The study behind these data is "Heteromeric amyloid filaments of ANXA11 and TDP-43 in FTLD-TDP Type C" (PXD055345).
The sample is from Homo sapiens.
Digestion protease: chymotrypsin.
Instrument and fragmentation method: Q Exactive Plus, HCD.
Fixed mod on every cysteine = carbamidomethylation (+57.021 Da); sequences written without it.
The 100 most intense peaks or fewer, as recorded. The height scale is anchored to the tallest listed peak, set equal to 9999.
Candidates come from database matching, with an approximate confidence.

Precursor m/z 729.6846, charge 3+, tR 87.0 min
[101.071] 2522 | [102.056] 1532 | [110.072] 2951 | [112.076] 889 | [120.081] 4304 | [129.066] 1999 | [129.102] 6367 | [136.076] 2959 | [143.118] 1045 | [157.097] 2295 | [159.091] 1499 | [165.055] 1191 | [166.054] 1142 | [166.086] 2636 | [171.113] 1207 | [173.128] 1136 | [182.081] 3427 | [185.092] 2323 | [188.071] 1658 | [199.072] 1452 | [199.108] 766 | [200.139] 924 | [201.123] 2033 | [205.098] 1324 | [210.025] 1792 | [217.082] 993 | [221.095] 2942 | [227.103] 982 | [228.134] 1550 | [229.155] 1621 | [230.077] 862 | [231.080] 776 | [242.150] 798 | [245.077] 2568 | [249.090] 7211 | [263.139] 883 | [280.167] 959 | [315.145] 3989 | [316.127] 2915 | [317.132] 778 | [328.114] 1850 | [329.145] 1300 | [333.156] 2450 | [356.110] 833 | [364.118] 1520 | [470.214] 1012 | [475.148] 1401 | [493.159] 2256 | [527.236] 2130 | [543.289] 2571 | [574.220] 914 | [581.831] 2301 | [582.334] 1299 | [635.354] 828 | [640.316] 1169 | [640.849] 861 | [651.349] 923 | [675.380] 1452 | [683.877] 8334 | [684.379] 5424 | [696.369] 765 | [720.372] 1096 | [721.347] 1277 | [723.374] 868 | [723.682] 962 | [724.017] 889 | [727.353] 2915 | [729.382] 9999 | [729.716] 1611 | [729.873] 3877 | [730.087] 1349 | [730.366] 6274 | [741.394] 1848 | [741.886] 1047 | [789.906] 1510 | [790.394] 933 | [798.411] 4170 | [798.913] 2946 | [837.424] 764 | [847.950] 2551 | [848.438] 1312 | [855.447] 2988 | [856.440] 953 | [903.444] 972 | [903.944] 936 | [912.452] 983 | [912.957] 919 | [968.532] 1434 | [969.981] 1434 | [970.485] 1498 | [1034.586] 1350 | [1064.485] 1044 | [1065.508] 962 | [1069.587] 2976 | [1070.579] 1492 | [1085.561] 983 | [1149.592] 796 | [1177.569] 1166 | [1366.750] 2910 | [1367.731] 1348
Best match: M[Oxidation]TDEVNDPSLTIKSIGHQW
Estimated confidence: very strong, 99%
Could also be: none
Modified residues: oxidation on M1
Molecular formula: C94H147N25O33S
Intensity explained: 51%
Bonds covered: 16 of 18
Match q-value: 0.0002
From protein: Cytochrome c oxidase subunit 2 (MT-CO2, P00403)
Observed mass: 2186.032 Da
Fragment annotation: y1 at 205.098; y2 at 333.156; y3 at 470.214; y4 at 527.236; y5 at 640.316; y6 at 727.353; y7 at 855.447; y8 at 968.532; y9 at 1069.587; y11++ at 635.354; y12 at 1366.750; y12++ at 683.877; y13++ at 741.394; y14++ at 798.411; y15++ at 847.950; y17++ at 969.981; b2 at 249.090; b3 at 364.118; b4 at 493.159; y2-H2O at 315.145; y2-NH3 at 316.127; y14-NH3++ at 789.906; b2-CH4SO at 185.092; b4-H2O at 475.148; b5-H2O at 574.220; a2 at 221.095; prec-H2O+++ at 723.682; internal IG-CO at 143.118; internal IG at 171.113; internal SL-CO at 173.128; internal TD-H2O at 199.072; internal SL at 201.123; internal TD at 217.082; internal ND at 230.077; internal DE at 245.077; internal VND at 329.145; imm Q at 101.071; imm E at 102.056; imm H at 110.072; imm W at 159.091; y2-NH3 13C at 317.132; y12++ 13C at 684.379; prec-H2O+++ 13C at 724.017; y14++ 13C at 798.913; y17++ 13C at 970.485